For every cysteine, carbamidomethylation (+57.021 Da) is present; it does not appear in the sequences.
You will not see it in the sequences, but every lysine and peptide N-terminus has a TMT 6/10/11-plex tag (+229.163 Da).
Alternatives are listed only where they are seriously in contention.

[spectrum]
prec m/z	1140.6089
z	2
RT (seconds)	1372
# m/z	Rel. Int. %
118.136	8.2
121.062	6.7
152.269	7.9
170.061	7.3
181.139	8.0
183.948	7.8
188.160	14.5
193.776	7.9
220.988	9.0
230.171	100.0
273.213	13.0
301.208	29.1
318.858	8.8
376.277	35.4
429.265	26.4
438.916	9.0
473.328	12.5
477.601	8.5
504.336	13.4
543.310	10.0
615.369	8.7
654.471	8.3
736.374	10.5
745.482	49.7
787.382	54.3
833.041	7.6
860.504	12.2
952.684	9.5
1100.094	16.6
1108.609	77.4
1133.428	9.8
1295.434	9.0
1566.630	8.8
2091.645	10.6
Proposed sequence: AQNEDM[+15.9949]EKDLQQK (99%)
Modifications: oxidation on M6
Molecular formula: C87[13C]12H165N22[15N]3O33S
Calculated mass: 2279.2036 Da
Mass error: -0.2 ppm
Share of listed intensity explained: 68%
Precursor neutral mass: 2279.203 Da
Residues the ladder does not order: E4-D5, M6-K8, L10-Q11
Fragment ions: 230.171 -> tag ion | 273.213 -> a1 | 301.208 -> b1 | 376.277 -> y1 | 429.265 -> b2 | 504.336 -> y2 | 543.310 -> b3 | 615.369 -> y3-NH3 | 745.482 -> y4 | 787.382 -> b5 | 860.504 -> y5 | 1108.609 -> precursor-CH4SO^2+

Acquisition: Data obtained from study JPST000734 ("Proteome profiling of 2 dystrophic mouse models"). Sample source (organism): Mus musculus. Conditions of this sample: strain: C57BL/6 background; material: tibialis anterior muscle; health: mixed: healthy and Duchenne muscular dystrophy models; time: 80 weeks of age; multiplexed genotypes: wild type, mdx, mdx52 (3 mice each); fraction: IEF fraction 41. The digest was prepared with trypsin. Note that the data were acquired on Q Exactive with HCD fragmentation.